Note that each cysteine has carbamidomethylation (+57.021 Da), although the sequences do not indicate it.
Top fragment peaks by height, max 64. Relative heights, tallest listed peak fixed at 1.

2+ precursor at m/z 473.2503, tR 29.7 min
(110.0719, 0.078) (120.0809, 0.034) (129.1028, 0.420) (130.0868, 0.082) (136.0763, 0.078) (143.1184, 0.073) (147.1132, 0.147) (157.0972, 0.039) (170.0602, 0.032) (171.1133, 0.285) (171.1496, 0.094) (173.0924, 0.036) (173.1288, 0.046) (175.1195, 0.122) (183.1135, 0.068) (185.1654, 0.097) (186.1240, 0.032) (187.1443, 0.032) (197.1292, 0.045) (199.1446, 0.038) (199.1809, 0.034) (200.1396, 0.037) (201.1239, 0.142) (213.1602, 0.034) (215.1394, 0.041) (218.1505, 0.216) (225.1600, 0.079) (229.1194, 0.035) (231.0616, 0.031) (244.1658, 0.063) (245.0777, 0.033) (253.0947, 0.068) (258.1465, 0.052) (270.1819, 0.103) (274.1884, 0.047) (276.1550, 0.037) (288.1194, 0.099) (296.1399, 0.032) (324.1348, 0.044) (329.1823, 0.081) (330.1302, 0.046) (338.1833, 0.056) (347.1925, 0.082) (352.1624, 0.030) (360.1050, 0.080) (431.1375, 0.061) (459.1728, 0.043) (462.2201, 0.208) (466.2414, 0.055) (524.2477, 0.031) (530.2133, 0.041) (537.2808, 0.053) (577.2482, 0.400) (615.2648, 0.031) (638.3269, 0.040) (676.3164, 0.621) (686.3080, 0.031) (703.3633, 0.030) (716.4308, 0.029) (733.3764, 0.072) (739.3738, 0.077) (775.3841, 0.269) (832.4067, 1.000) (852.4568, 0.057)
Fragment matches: 129.10 -> y1-H2O, 130.09 -> y1-NH3, 143.12 -> a2, 147.11 -> y1, 157.10 -> int. GV, 171.11 -> b2, 171.15 -> int. VV-CO, 199.14 -> int. VV, 200.14 -> y2-H2O, 201.12 -> y2-NH3, 218.15 -> y2, 231.06 -> int. DD, 245.08 -> int. DE, 270.18 -> b3, 329.18 -> y3-H2O, 330.13 -> int. VDD, 347.19 -> y3, 360.11 -> int. DDE, 459.17 -> int. VDDE, 462.22 -> y4, 577.25 -> y5, 676.32 -> y6, 775.38 -> y7, 832.41 -> y8
Ranking:
1) IGVVDDEAK (prob. 99%)
Calculated monoisotopic mass: 944.4815 Da
Source protein: Villin-like protein (VILL, O15195)
Order not fixed by the main ion series: none

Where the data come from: Origin (species): Homo sapiens. Fragmentation method: HCD.